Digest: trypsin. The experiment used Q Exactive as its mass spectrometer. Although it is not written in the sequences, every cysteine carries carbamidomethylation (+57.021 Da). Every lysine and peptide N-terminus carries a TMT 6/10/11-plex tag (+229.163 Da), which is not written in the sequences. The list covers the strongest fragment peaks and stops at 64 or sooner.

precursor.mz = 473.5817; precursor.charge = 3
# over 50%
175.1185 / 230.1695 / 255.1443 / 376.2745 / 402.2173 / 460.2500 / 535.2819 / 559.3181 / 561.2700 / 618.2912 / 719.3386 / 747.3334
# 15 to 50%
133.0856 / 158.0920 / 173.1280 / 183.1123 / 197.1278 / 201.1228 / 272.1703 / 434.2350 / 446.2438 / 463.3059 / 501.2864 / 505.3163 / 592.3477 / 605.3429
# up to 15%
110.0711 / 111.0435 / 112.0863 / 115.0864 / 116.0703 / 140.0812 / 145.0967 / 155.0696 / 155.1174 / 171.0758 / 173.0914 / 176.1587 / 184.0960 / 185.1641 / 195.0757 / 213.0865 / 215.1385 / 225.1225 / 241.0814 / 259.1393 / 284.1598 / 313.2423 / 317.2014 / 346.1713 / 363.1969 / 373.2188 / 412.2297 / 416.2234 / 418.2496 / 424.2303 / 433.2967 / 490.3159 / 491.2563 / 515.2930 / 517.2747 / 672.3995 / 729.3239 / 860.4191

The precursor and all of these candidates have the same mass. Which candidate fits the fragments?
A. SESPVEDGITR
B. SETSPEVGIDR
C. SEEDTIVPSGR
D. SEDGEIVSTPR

Option D, SEDGEIVSTPR.

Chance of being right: 0.99
Annotated peaks: 112.0863 (imm(R-NH3)); 158.0920 (y1-NH3); 175.1185 (y1); 230.1695 (tag ion); 255.1443 (y2-NH3); 272.1703 (y2); 317.2014 (b1); 373.2188 (y3); 418.2496 (a2); 446.2438 (b2); 460.2500 (y4); 559.3181 (y5); 561.2700 (b3); 618.2912 (b4); 672.3995 (y6); 719.3386 (a5); 729.3239 (b5-H2O); 747.3334 (b5); 860.4191 (b6)